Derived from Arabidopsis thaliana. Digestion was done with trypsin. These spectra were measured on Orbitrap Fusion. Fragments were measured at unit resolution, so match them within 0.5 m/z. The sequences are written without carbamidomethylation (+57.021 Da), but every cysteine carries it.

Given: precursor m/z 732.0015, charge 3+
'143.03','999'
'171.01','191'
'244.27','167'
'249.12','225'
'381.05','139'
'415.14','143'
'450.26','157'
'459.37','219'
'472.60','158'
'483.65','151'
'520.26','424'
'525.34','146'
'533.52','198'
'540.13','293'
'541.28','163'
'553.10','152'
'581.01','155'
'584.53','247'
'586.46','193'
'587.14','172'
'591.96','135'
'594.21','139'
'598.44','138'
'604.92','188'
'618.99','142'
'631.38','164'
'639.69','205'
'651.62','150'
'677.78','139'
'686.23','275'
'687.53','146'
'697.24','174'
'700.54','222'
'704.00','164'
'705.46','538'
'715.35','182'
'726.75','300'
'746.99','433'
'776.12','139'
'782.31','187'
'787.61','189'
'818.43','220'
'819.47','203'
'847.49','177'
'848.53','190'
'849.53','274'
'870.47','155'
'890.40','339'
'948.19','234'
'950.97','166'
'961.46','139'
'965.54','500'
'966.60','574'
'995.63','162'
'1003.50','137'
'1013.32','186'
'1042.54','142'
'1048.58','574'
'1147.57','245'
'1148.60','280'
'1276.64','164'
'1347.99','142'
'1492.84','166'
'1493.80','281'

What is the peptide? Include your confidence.
GIEDSEASEEISEIGDKEEK
Confidence: confident

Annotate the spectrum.
y(4) 533.52
y(6) 705.46
y(7) 818.43
y(10) 1147.57
y(11) 1276.64
y(13) 1492.84
y(13)^2+ 746.99
y(14)^2+ 782.31
y(16)^2+ 890.40
y(16)^3+ 594.21
y(17)^2+ 948.19
b(2) 171.01
b(4) 415.14
b(11)^2+ 581.01
b(18)-18^2+ 950.97
a(2) 143.03
b(6) or y(5)-17 631.38

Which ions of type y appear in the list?
y4, y6, y7, y10, y11, y13, y14, y16 and y17.

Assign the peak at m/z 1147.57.
The signal at m/z 1147.57 is annotated y(10): the last 10 residues (ISEIGDKEEK), charge 1+.

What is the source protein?
(thale cress) hypothetical protein (AXX17_At4g44390, A0A178UY60), residues 118 to 137.